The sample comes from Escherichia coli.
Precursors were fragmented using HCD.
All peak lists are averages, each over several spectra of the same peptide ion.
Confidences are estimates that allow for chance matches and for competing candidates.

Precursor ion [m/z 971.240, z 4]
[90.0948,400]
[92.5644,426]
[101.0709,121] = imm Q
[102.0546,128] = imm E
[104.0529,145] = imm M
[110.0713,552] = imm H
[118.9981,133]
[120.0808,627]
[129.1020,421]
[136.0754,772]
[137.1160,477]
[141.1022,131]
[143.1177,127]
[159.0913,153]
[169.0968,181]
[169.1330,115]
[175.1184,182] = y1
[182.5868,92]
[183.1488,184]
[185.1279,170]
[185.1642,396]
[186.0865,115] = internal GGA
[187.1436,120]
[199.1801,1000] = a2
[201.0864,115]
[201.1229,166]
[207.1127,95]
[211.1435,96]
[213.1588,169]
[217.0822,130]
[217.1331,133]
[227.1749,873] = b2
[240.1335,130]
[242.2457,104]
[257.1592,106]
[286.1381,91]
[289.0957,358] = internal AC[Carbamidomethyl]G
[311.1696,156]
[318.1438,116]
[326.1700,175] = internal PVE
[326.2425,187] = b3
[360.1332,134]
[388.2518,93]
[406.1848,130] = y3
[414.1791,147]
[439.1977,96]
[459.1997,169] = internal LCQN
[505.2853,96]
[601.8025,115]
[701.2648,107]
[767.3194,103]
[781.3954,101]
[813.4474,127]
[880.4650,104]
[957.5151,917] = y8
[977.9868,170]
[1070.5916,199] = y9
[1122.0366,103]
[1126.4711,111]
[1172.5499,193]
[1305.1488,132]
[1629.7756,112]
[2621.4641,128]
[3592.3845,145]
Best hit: IIVAC[Carbamidomethyl]GGAVATSTMAAEEIKELCQNHNIPVELIQCR - 60%